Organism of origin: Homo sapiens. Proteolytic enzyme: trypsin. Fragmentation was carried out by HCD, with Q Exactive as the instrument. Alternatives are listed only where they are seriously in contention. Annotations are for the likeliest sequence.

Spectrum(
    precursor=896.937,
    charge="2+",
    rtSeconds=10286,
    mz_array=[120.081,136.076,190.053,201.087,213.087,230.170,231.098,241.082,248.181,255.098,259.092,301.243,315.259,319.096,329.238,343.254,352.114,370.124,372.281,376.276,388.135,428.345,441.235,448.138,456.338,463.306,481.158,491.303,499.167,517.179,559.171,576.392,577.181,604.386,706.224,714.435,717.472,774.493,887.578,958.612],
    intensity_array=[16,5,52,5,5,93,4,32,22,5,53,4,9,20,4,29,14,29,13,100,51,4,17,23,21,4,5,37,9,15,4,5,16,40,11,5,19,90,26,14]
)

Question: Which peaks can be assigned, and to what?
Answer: {"376.276": "y1 +K[+229.1629]", "491.303": "y2 +D", "604.386": "y3 +L", "717.472": "y4 +L", "774.493": "y5 +G", "887.578": "y6 +I", "958.612": "y7 +A", "190.053": "b1 +[+42.0106]-M[+15.9949]", "319.096": "b2 +E", "448.138": "b3 +E", "577.181": "b4 +E", "706.224": "b5 +E", "255.098": "b2-CH4SO", "559.171": "b4-H2O", "201.087": "internal EA", "231.098": "internal EE-CO", "241.082": "internal EE-H2O", "259.092": "internal EE", "370.124": "internal EEE-H2O", "388.135": "internal EEE", "517.179": "internal EEEE", "230.170": "cleaved tag"}

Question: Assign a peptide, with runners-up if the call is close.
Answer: [+42.0106]-M[+15.9949]EEEEEAIGLLDK[+229.1629] 0.99

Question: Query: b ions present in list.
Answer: b1, b2, b3, b4 and b5.

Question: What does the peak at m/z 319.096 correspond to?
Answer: m/z 319.096 is due to b2, that is, the first 2 residues (ME), charge 1+.